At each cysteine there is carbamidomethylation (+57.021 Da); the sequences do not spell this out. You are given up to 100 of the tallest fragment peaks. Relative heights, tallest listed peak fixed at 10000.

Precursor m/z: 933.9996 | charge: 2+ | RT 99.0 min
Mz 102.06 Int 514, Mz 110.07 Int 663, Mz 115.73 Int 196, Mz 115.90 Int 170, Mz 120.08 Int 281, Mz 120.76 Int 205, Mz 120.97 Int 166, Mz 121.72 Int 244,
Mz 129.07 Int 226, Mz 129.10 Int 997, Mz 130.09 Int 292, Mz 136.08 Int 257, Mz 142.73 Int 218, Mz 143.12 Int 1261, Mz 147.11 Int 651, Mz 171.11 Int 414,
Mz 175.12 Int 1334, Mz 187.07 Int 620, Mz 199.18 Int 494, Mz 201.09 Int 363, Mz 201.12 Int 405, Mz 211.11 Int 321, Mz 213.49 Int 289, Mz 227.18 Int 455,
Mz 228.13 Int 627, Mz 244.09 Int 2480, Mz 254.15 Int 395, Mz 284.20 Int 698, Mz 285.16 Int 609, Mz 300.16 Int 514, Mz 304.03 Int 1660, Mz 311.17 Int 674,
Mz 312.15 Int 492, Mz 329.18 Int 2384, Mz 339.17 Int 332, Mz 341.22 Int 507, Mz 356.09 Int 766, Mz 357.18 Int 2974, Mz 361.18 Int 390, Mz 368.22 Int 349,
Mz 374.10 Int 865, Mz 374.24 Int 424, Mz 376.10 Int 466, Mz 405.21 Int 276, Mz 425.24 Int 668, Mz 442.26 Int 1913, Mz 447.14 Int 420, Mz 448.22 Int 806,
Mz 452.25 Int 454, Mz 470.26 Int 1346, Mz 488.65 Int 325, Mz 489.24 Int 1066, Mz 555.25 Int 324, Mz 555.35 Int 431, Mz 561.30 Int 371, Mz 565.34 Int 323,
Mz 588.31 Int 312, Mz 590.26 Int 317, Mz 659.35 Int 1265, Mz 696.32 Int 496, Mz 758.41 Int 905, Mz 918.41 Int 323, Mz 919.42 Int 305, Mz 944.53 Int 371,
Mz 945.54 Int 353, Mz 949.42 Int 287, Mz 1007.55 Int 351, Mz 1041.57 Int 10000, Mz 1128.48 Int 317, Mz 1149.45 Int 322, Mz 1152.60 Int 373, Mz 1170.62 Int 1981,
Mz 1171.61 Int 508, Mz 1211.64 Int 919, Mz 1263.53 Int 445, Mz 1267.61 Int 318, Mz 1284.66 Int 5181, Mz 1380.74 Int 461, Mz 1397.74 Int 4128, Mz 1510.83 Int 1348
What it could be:
1. GEGIIINEPSVVAVQADR | secure
Modifications: none | Elemental formula: C80H135N23O28 | Matched intensity: 68% | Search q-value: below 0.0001 | Protein match: Cell shape-determining protein MreB (mreB, A0AAI8MQJ2) | Protein positions: 29-46 | Order not fixed by the main ion series: G1-E2, S10-V11, A16-D17
Fragment annotation:
y10 1041.57
y12 1284.66
y13 1397.74
b4 357.18
b3 244.09
a4 329.18
y11 1170.62
a5 442.26
y14 1510.83
b5 470.26
y1 175.12
y6 659.35
internal GI-CO 143.12
y4 489.24
y7 758.41
internal GII 284.20
internal IN 228.13
b2 187.07
E immonium 102.06
internal IIN 341.22
internal II-CO 199.18
internal II 227.18
b5-H2O 452.25
internal GI 171.11
y3 361.18
y11-H2O 1152.60
y9 944.53
b4-H2O 339.17
b6-H2O 565.34
y12-NH3 1267.61
y5 588.31

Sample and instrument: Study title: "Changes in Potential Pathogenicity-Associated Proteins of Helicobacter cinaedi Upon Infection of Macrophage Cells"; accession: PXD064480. The material is from Helicobacter cinaedi CCUG 18818 = ATCC BAA-847. Enzyme used for proteolysis: trypsin. MS/MS acquired on Q Exactive HF.